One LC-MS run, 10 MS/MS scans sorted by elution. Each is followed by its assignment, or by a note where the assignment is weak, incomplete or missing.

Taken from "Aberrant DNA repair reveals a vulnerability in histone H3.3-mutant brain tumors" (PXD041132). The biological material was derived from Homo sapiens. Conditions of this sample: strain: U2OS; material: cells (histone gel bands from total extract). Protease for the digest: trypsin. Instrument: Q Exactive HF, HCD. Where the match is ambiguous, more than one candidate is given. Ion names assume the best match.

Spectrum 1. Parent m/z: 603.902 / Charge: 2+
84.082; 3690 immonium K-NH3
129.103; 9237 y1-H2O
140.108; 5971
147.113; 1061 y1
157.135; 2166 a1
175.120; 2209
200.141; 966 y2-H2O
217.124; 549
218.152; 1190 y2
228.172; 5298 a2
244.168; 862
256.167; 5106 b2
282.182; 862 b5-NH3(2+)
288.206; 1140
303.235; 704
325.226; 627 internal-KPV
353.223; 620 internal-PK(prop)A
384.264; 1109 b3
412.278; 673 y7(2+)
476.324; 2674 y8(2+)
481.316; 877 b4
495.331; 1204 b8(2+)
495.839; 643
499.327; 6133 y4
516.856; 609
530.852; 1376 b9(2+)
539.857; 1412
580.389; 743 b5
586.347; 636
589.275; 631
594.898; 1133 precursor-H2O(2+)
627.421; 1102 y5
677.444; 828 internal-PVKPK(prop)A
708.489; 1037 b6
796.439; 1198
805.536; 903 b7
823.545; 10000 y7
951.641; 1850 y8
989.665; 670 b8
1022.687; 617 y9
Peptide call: K(prop)AKPVKPK(prop)AK [good]
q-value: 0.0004
Observed mass: 1205.789 Da

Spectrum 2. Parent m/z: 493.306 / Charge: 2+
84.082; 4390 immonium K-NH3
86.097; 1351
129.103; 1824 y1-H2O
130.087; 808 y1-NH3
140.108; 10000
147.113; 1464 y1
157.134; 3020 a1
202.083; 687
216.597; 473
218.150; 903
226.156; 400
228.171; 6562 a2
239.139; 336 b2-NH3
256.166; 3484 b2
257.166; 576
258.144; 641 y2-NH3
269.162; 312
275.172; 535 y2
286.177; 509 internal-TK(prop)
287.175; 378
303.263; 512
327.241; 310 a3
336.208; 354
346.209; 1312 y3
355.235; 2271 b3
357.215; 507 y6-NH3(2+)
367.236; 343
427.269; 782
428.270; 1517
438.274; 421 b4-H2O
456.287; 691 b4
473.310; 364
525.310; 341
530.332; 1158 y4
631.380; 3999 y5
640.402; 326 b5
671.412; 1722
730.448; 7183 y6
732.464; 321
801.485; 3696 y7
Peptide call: K(prop)AVTK(prop)AQK [fair] / (prop)-KAVTK(prop)AQK [speculative]
The site of the modification is ambiguous.
Observed mass: 984.597 Da

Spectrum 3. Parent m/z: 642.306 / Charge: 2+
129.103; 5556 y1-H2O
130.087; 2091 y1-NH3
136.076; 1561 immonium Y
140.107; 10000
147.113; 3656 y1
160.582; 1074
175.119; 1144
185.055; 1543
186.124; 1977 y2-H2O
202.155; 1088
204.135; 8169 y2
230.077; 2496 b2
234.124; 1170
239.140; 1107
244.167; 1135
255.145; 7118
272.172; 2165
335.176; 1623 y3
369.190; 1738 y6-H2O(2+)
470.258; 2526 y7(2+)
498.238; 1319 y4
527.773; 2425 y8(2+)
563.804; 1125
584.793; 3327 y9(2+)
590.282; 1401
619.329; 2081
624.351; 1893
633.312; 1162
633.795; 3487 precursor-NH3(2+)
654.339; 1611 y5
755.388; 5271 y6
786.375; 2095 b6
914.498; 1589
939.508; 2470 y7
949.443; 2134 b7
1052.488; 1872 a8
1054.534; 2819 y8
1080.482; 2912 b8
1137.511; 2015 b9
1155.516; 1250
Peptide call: DNDK(prop)TRYMGK [good]
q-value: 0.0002
Observed mass: 1282.597 Da

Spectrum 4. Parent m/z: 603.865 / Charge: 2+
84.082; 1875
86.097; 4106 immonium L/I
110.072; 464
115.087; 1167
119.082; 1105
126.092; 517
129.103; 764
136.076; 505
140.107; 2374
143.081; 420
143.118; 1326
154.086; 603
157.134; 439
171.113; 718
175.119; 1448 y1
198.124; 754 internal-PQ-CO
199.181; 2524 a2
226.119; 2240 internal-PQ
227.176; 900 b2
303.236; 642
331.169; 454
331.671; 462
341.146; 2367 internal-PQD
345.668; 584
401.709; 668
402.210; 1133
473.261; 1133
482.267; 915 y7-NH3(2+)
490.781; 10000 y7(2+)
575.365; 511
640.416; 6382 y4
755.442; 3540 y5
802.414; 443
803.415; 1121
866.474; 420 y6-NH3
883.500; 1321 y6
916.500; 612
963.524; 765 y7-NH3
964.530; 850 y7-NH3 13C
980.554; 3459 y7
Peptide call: LLPQDPK(prop)K(prop)R [good]
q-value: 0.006
Observed mass: 1205.715 Da

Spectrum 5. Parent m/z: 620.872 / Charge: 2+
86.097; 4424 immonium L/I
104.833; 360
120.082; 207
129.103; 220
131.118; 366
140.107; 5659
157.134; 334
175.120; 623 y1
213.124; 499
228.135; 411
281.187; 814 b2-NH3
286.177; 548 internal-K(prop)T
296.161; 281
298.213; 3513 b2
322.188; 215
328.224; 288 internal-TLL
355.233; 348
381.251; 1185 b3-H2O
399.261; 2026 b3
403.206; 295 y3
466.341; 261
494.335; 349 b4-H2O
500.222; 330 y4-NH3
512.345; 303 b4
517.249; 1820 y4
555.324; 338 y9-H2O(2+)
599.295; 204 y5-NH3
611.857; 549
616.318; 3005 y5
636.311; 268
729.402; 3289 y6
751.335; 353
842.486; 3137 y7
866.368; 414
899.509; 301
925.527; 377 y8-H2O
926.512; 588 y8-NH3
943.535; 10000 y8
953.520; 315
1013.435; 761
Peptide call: LK(prop)TLLVNNNR [good]
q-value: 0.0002
Observed mass: 1239.729 Da

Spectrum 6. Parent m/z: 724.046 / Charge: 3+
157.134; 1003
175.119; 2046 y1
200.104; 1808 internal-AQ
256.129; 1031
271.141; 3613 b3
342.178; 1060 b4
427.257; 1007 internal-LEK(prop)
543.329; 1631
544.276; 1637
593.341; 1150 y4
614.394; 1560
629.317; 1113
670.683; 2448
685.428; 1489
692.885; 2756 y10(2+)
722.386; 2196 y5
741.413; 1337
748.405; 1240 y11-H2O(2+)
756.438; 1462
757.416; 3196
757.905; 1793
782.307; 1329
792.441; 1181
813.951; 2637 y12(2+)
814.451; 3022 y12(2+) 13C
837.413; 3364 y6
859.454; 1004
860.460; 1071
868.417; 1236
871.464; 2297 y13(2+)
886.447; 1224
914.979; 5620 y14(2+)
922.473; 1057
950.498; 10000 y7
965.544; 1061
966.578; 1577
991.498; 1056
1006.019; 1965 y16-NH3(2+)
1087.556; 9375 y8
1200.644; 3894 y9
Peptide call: AAQASDLEK(prop)IHLDEK(prop)SFR [good]
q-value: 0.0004
Observed mass: 2169.116 Da

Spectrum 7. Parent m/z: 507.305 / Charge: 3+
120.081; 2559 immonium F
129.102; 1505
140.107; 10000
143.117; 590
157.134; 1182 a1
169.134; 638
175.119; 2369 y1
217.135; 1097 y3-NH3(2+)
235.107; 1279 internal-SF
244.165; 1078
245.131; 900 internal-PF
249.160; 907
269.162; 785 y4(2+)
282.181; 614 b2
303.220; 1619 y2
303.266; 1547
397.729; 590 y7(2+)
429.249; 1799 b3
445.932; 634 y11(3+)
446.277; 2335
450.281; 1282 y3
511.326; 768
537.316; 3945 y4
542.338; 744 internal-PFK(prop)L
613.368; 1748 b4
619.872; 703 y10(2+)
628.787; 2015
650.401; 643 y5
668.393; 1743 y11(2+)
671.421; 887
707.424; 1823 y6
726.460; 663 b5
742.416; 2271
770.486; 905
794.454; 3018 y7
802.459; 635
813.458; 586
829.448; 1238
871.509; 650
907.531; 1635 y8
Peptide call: K(prop)PFK(prop)LSGLSFKR [tentative] / (prop)-KPFK(prop)LSGLSFKR [speculative]
The site of the modification is ambiguous.
Observed mass: 1518.893 Da

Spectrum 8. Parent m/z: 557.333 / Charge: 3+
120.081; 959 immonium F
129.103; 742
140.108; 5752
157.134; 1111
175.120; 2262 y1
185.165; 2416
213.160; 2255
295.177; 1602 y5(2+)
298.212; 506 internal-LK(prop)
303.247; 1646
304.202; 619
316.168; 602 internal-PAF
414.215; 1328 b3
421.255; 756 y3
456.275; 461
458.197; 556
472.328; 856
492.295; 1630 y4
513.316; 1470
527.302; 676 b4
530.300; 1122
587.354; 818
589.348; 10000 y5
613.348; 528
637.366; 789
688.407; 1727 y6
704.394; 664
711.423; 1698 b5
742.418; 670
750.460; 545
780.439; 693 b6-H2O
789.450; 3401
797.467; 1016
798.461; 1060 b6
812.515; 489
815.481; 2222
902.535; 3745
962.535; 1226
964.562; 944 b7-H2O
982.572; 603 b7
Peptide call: IYHLK(prop)SK(prop)VPAFVR [good]
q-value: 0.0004
Observed mass: 1668.977 Da

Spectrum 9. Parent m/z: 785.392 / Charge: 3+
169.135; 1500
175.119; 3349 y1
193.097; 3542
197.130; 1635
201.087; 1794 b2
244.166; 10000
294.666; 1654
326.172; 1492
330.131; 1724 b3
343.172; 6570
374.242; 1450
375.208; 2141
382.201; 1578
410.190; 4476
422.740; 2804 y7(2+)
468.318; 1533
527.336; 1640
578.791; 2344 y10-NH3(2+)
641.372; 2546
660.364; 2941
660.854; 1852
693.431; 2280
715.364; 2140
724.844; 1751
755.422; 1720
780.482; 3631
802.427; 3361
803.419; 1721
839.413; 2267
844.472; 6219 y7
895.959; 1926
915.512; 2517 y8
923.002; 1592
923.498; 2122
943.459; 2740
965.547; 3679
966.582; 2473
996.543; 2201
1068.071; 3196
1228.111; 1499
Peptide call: AEEYEFLTPVEEAPK(prop)GM(ox)LAR isolated at M+2 [tentative]
Observed mass: 2353.154 Da (M+2 peak)

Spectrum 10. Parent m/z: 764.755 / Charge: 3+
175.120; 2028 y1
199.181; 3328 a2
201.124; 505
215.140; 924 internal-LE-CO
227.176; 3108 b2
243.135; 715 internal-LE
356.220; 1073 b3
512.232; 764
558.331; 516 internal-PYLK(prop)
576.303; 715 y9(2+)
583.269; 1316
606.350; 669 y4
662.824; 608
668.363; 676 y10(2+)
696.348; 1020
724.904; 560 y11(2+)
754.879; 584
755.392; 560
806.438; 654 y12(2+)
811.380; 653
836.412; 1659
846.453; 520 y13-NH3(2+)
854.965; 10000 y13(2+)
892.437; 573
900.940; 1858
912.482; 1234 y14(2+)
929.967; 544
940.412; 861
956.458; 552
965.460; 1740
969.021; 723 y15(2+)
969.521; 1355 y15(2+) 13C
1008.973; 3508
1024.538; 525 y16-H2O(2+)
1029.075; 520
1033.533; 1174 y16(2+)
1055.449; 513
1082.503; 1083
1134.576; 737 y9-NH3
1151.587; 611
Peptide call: LLEIDPYLK(prop)PYAVDFQRR [good]
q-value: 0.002
Observed mass: 2291.243 Da